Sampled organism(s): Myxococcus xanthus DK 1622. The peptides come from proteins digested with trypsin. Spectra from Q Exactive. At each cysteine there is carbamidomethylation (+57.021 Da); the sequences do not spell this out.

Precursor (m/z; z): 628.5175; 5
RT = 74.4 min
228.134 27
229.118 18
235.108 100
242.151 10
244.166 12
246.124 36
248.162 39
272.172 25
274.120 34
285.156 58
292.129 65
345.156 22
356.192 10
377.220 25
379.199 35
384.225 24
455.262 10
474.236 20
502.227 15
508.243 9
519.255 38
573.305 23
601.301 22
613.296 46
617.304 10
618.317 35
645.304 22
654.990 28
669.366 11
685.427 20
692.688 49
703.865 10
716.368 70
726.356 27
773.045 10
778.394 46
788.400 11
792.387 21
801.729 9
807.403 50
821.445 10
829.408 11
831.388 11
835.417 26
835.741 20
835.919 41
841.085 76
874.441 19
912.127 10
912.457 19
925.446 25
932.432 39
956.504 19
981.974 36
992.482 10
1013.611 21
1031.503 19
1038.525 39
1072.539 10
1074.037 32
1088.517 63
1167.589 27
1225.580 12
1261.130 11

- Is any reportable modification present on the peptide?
  No, there is none to report.

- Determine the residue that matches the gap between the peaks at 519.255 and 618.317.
  The gap comes to 99.062. The residue that fits is valine (V), residue mass 99.068.

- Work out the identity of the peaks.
  y2 +TK 248.162, y3 +M 379.199, y4 +E 508.243, y5 +H 645.304, y6 +W 831.388, y7 +T 932.432, y8 +V 1031.503, y9 +G 1088.517, y10 +H 1225.580, y10²⁺ 613.296, y15²⁺ 925.446, y15³⁺ 617.304, y16²⁺ +L 981.974, y16³⁺ 654.990, y17²⁺ +L 1038.525, y17³⁺ 692.688, y18²⁺ +A 1074.037, y18³⁺ 716.368, y19³⁺ +W 778.394, y20³⁺ +S 807.403, y21²⁺ +T 1261.130, y21³⁺ 841.085, y23³⁺ +NV 912.127, b2 +YA 235.108, b3 +G 292.129, b5 +LN 519.255, b6 +V 618.317, b9 +TSW 992.482, b3-H2O 274.120, b5-NH3 502.227, b6-NH3 601.301, b8-H2O 788.400, int(LN) 228.134, int(AGL) 242.151, int(GLN) 285.156, int(SWA) 345.156, int(AGLN) 356.192, int(GLNV) 384.225, int(VTSW) 474.236, y23³⁺+i 912.457

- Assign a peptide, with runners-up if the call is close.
  1) YAGLNVTSWALLNREPQHGVTWHEMTK (almost certain)

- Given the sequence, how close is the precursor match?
  The m/z calculates to 628.5174, so the error is +0.2 ppm.

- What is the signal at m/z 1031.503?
  The peak at m/z 1031.503 belongs to y8, i.e. the last 8 residues (VTWHEMTK), charge 1+.

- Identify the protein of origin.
  Non-ribosomal peptide synthetase (MXAN_2796, Q1D8L0), residues 105 to 131.

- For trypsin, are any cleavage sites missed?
  1 altogether: after R14.